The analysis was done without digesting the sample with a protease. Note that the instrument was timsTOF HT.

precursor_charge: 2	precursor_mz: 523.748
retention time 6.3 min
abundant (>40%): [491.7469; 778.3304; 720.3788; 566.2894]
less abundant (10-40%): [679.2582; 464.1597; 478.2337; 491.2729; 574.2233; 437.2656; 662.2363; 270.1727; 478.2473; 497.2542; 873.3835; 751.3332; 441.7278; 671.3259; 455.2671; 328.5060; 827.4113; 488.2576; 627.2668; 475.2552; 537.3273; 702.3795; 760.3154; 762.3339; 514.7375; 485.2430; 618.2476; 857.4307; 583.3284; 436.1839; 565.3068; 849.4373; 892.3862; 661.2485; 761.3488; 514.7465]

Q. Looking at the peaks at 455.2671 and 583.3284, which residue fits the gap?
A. A difference of 128.0613 is observed; it matches glutamine (Q), residue mass 128.0586.

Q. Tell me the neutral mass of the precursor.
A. It comes to 1045.481 Da, via (m/z − 1.00728) × 2.

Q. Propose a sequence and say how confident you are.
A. (+42.01)-M(+15.99)HHQSVLH
How sure: 0.99

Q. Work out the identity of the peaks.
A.
* 455.2671 = y4
* 583.3284 = y5
* 720.3788 = y6
* 857.4307 = y7
* 679.2582 = b5
* 778.3304 = b6
* 565.3068 = y5-H2O
* 566.2894 = y5-NH3
* 702.3795 = y6-H2O
* 574.2233 = b4-H2O
* 661.2485 = b5-H2O
* 662.2363 = b5-NH3
* 760.3154 = b6-H2O
* 827.4113 = b7-CH4SO
* 436.1839 = a3
* 491.7469 = precursor-CH4SO²⁺
* 514.7375 = precursor-H2O²⁺

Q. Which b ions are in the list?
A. b5 and b6.